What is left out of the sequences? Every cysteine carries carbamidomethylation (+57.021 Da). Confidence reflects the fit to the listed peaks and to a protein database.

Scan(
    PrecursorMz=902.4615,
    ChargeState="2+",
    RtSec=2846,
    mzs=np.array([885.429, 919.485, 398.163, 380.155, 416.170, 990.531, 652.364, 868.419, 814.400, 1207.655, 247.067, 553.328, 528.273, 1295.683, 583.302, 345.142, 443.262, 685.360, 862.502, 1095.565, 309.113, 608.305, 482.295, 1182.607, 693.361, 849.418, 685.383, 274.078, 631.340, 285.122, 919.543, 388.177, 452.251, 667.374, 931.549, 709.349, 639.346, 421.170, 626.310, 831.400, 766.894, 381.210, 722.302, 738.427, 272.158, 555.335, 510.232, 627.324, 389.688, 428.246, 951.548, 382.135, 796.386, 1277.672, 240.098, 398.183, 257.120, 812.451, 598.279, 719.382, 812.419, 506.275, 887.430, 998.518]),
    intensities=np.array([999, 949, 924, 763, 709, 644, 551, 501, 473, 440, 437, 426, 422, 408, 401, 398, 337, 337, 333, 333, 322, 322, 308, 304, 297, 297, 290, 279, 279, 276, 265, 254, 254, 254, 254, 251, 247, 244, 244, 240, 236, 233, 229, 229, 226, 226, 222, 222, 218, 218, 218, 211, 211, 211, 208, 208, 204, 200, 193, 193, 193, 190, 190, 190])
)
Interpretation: EQSAPLSTAPISIAANAY - very likely
Mods: none
Formula: C79H126N20O28
Error: +1.9 ppm
Intensity explained: 42%
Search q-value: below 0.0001
From protein: TonB-dependent outer membrane receptor (CCNA_01034, A0A0H3C8G9)
Residues: 471-488
Taxon: Caulobacter vibrioides
Stretches of unproven order: E1-S3, P5-L6, S7-T8, P10-I11, A14-Y18
Annotated peaks: b9 at 885.429 | y9 at 919.485 | b4-H2O at 398.163 | b4 at 416.170 | y10 at 990.531 | b9-NH3 at 868.419 | b8 at 814.400 | b13 at 1295.683 | b3 at 345.142 | b11 at 1095.565 | b6-H2O at 608.305 | internal PISIA at 482.295 | b12 at 1182.607 | y7 at 709.349 | y4-NH3 at 421.170 | b6 at 626.310 | internal SIA at 272.158 | b8-H2O at 796.386 | b13-H2O at 1277.672 | b2-H2O at 240.098

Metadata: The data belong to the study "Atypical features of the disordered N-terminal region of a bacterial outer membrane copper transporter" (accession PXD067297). Material from Caulobacter vibrioides NA1000 was analysed. Sample details: strain: NA1000; medium: PYE. Digest: trypsin. Measured on timsTOF Pro.